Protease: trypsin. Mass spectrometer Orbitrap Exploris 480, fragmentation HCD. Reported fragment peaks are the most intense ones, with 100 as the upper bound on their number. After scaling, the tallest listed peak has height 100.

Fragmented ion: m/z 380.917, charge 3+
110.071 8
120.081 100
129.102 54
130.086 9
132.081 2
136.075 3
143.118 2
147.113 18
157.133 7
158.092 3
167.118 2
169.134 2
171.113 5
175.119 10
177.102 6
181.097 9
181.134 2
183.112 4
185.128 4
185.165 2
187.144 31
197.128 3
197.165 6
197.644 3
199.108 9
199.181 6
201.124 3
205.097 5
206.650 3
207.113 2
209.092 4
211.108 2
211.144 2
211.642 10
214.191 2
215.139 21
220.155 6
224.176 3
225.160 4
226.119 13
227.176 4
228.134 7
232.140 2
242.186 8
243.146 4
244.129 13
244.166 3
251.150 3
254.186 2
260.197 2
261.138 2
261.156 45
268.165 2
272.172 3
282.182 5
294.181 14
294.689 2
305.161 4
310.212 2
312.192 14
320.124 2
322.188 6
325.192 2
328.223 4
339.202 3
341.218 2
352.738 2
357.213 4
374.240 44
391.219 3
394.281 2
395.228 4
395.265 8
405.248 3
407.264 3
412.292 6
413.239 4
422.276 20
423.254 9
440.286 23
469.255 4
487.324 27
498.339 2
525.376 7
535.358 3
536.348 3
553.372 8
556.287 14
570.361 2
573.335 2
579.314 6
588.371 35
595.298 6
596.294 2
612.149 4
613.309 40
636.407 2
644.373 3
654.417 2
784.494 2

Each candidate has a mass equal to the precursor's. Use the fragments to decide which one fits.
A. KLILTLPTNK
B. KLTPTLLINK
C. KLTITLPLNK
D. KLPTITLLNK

KLPTITLLNK, listed as D.

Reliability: 99%
Labelled peaks: 129.102: y1-H2O, 130.086: y1-NH3, 147.113: y1, 211.642: b4-H2O++, 214.191: a2, 224.176: b2-H2O, 225.160: b2-NH3, 242.186: b2, 243.146: y2-H2O, 244.129: y2-NH3, 244.166: y4++, 261.156: y2, 294.181: LPT-H2O internal, 294.689: y5++, 310.212: ITL-H2O internal, 312.192: LPT internal, 328.223: ITL internal, 341.218: LLN internal, 357.213: y3-NH3, 374.240: y3, 412.292: a4, 413.239: PTIT internal, 422.276: b4-H2O, 440.286: b4, 487.324: y4, 525.376: a5, 535.358: b5-H2O, 536.348: b5-NH3, 553.372: b5, 570.361: y5-H2O, 588.371: y5, 636.407: b6-H2O, 654.417: b6, 784.494: y7-H2O